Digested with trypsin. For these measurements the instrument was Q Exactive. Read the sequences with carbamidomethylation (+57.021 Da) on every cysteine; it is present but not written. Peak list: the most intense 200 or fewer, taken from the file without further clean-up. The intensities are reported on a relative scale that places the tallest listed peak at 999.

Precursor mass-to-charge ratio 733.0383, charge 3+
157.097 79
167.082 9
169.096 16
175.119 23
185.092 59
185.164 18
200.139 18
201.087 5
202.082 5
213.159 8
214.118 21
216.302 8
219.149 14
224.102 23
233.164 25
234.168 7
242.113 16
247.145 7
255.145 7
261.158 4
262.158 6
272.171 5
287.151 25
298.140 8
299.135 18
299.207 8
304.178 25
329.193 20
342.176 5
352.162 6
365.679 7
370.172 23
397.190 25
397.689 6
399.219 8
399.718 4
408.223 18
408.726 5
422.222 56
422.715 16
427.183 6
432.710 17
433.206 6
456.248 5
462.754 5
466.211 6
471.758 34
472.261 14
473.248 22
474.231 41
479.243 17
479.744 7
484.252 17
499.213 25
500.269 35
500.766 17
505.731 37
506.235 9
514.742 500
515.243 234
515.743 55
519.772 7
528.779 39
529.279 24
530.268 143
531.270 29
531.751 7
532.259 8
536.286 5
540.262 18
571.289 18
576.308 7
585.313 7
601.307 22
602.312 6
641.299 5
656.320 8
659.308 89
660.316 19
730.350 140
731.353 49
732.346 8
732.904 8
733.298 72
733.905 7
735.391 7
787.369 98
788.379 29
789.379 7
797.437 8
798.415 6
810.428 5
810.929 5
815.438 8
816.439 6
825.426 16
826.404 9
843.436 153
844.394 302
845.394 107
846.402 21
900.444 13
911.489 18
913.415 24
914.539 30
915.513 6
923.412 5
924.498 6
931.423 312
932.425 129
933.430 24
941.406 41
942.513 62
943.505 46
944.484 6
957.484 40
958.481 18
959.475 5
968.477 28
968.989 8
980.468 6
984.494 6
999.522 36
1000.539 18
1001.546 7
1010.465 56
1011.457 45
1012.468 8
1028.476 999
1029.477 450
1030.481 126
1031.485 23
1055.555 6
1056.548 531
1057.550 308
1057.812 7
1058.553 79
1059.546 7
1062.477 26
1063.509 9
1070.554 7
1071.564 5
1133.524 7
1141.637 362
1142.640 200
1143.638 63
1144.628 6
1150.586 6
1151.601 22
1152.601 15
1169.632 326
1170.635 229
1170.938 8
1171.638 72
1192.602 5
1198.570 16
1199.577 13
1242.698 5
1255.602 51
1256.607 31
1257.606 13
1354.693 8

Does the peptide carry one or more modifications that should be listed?
Modifications to report: none.

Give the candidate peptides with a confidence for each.
FRPAEELVGGLPSGGAEGGSGPR
Estimated probability: 99%
Alternatives: none in contention

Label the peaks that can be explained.
int(VG) (157.097); int(PS-H2O) (167.082); int(PA) (169.096); y1 (175.119); int(PS) (185.092); int(LV-CO) (185.164); int(AE) (201.087); int(SGG) (202.082); int(LV) (213.159); int(VGG) (214.118); int(PSG-H2O) (224.102); int(PSG) (242.113); y2-NH3 (255.145); y2 (272.171); b2-NH3 (287.151); int(PAE) (298.140); int(PSGG) (299.135); b2 (304.178); y3 (329.193); b6 2+ (365.679); int(PSGGA) (370.172); b7 2+ (422.222); int(PAEE) (427.183); b8-H2O 2+ (462.754); y11 2+ (466.211); b8 2+ (471.758); b8 2+ iso1 (472.261); y5 (473.248); int(PSGGAE) (499.213); b9 2+ (500.269); y12-H2O 2+ (505.731); y12-H2O 2+ iso1 (506.235); y12 2+ (514.742); y12 2+ iso1 (515.243); y12 2+ iso2 (515.743); b10-H2O 2+ (519.772); b10 2+ (528.779); b10 2+ iso1 (529.279); y6 (530.268); y6 iso1 (531.270); y13 2+ (571.289); b11-H2O 2+ (576.308); b11 2+ (585.313); b5 (601.307); b5 iso1 (602.312); y7-H2O (641.299); y7 (659.308); y7 iso1 (660.316); b6 (730.350); b6 iso1 (731.353); y9 (787.369); y9 iso1 (788.379); y9 iso2 (789.379); a7 (815.438); a7 iso1 (816.439); b7-H2O (825.426); b7-NH3 (826.404); b7 (843.436); y10 (844.394); y10 iso1 (845.394); y10 iso2 (846.402); y11-H2O (913.415); b8-H2O (924.498); y11 (931.423); y11 iso1 (932.425); y11 iso2 (933.430); b8 (942.513); b9 (999.522); y12-H2O (1010.465); y12 (1028.476); y12 iso1 (1029.477); y12 iso2 (1030.481); y12 iso3 (1031.485); b10 (1056.548); b10 iso1 (1057.550); b10 iso2 (1058.553); a11 (1141.637); a11 iso1 (1142.640); a11 iso2 (1143.638); b11 (1169.632); b11 iso1 (1170.635); b11 iso2 (1171.638); y14 (1198.570); y14 iso1 (1199.577); y15 (1255.602); y15 iso1 (1256.607); y15 iso2 (1257.606)

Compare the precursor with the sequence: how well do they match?
From the calculated m/z, 733.0381, an error of +0.3 ppm follows.